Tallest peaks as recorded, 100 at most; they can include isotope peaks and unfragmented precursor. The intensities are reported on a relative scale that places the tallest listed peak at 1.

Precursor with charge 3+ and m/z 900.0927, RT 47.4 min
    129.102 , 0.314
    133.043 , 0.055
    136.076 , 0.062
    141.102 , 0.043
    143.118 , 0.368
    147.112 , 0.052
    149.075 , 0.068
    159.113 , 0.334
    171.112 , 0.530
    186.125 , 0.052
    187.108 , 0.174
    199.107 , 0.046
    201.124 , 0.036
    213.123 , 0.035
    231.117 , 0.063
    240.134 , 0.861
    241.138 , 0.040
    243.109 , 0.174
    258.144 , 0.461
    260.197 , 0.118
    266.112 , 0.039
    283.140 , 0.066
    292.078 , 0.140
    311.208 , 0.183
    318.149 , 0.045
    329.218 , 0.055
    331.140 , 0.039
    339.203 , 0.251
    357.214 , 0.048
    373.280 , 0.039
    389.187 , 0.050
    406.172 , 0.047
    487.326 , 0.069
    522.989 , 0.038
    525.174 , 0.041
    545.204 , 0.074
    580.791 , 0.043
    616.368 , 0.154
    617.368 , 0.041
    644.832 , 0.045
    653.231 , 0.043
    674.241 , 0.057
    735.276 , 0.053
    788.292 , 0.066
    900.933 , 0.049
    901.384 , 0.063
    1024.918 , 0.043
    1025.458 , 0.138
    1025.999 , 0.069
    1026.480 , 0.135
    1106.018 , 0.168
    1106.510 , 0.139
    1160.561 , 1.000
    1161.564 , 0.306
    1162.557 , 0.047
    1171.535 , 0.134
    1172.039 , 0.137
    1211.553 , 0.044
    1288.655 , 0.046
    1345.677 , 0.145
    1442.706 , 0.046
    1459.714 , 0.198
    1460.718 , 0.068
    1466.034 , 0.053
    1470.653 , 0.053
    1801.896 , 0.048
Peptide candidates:
#1 VASVMC(cam)SYNQVNGKPTC(cam)ADENLLK, probability 0.99
PTMs: carbamidomethylation on C6 and carbamidomethylation on C17; Precursor error: +0.1 ppm; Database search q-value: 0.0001; Observed mass: 2697.256 Da
Fragment ions:
| m/z | ion |
|---|---|
| 129.102 | y1-H2O |
| 133.043 | immonium C(cam) |
| 136.076 | immonium Y |
| 143.118 | a2 |
| 147.112 | y1 |
| 159.113 | SV-CO internal |
| 171.112 | b2 |
| 186.125 | GK internal |
| 187.108 | SV internal |
| 199.107 | PT internal |
| 231.117 | VM internal |
| 240.134 | b3-H2O |
| 241.138 | b3-H2O iso1 |
| 243.109 | NQ internal |
| 258.144 | b3 |
| 260.197 | y2 |
| 292.078 | MC(cam) internal |
| 318.149 | SVM internal |
| 329.218 | a4 |
| 339.203 | b4-H2O |
| 357.214 | b4 |
| 373.280 | y3 |
| 389.187 | ASVM internal |
| 406.172 | YNQ internal |
| 487.326 | y4 |
| 525.174 | C(cam)SYN internal |
| 545.204 | PTC(cam)AD internal |
| 580.791 | y10^2 |
| 616.368 | y5 |
| 617.368 | y5 iso1 |
| 644.832 | y11^2 |
| 674.241 | PTC(cam)ADE internal |
| 1025.999 | y18^2 |
| 1106.018 | y19^2 |
| 1106.510 | y19^2 iso1 |
| 1160.561 | y10 |
| 1161.564 | y10 iso1 |
| 1162.557 | y10 iso2 |
| 1171.535 | y20^2 |
| 1172.039 | y20^2 iso1 |
| 1288.655 | y11 |
| 1345.677 | y12 |
| 1442.706 | y13-NH3 |
| 1459.714 | y13 |
| 1460.718 | y13 iso1 |

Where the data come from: The biological source of the sample is Arabidopsis thaliana. Sample conditions: material: seedlings; time: 10 days growth; medium: liquid half-strength Murashige and Skoog with 1% sucrose; extract: microsomal fraction, anti-GFP immunoprecipitation. Peptides were produced with trypsin as the protease. The mass spectrometer used was Q Exactive HF, with HCD as the fragmentation method.